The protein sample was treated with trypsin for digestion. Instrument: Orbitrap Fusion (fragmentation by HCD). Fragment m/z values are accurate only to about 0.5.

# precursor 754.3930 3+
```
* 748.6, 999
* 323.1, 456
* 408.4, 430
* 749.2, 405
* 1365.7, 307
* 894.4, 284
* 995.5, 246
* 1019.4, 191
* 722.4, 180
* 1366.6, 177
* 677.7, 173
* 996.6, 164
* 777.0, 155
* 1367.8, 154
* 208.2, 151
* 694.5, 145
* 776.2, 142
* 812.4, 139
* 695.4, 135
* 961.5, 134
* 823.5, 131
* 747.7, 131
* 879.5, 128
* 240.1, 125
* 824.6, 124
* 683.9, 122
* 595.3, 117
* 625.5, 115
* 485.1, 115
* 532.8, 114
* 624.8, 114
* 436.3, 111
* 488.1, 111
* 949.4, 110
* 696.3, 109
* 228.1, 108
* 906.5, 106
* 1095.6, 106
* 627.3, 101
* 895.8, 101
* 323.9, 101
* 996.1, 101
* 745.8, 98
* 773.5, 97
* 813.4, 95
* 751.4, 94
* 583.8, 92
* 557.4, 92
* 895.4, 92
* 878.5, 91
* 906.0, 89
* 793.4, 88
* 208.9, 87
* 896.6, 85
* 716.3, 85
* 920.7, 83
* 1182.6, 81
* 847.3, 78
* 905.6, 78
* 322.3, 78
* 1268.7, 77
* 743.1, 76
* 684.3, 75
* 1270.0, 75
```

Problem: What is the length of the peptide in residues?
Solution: 21 amino acid residues.

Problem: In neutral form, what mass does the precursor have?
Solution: The expression (m/z − 1.00728) × 3 evaluates to 2260.157 Da.

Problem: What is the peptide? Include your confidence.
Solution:
  QPNIGEEKPSSVTAEVTFSIK (very high, 99%)

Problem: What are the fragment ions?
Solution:
* 208.2 = b2-H2O
* 322.3 = b3-H2O
* 323.1 = b3-NH3
* 595.3 = y5
* 684.3 = b13(2+)
* 694.5 = y6
* 748.6 = p-H2O(3+)
* 812.4 = y15(2+)
* 823.5 = y7
* 878.5 = b8-H2O
* 894.4 = y8
* 895.4 = y8 iso1
* 961.5 = y18(2+)
* 995.5 = y9
* 1268.7 = y12
* 1365.7 = y13
* 1366.6 = y13 iso1